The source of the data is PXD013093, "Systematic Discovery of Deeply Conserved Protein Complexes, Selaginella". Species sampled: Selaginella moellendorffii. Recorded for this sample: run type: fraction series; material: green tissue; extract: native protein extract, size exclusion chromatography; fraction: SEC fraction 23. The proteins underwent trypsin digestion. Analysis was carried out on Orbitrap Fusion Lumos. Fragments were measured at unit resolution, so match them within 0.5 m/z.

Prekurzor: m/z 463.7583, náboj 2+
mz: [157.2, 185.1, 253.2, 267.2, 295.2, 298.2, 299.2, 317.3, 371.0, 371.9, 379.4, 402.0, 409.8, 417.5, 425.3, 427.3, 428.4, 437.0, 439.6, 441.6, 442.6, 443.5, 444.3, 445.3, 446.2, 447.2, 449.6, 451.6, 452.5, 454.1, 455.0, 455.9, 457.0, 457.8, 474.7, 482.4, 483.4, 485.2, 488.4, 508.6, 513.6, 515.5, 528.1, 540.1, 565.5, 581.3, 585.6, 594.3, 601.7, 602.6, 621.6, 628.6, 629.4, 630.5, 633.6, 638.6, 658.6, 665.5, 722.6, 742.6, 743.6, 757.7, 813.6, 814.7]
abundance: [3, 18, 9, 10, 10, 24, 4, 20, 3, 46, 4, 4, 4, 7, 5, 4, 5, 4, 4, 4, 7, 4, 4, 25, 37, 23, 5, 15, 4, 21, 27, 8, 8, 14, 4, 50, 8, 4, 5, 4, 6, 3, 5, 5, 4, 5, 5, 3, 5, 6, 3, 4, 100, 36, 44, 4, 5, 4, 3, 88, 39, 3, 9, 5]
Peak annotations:
y5 629.4
y6 742.6
y4 482.4
y6^2 371.9
y6 iso1 743.6
y5 iso1 630.5
precursor-H2O^2 455.0
b4 445.3
b3 298.2
b2 185.1
y7 813.6
y4 iso1 483.4
y3 425.3
y7 iso1 814.7
b6 665.5
b4-H2O 427.3
What it could be:
1. IAIFGYSR, 99%
Molecular formula: C44H67N11O11 | Error: -0.1 ppm | Explained intensity: 56% | Bond coverage: 6 of 7 | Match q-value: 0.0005 | Measured neutral mass: 925.502 Da | Residues the ladder does not order: S7-R8